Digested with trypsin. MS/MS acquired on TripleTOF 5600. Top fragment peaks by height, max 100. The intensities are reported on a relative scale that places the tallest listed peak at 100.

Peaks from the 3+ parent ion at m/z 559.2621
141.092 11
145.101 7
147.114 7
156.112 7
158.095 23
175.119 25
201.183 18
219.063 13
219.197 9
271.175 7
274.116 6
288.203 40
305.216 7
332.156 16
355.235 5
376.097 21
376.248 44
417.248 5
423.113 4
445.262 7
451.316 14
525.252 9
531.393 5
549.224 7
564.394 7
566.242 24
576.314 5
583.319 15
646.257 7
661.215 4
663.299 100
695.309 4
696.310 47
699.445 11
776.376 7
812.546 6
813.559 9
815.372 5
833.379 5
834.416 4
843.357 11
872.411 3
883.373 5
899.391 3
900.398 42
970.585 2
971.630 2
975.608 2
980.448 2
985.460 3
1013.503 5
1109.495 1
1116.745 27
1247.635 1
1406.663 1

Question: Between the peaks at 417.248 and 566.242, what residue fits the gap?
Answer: Peak-to-peak difference 148.994; matches cysteine (C) with methylthio (MMTS) blocking, residue mass 148.997.

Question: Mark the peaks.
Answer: 175.119 (y1), 288.203 (y2), 417.248 (y3), 566.242 (y4), 663.299 (y5), 332.156 (y5++), 776.376 (y6), 376.248 (b1), 525.252 (b2), 696.310 (b4), 900.398 (b6), 1013.503 (b7), 158.095 (y1-NH3), 271.175 (y2-NH3), 549.224 (y4-NH3), 646.257 (y5-NH3), 883.373 (b6-NH3), 872.411 (a6), 376.097 (PC(+45.99)E internal), 305.216 (intact tag)

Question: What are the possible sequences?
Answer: (+304.21)-AC(+45.99)GNFGIPC(+45.99)ELR (99%)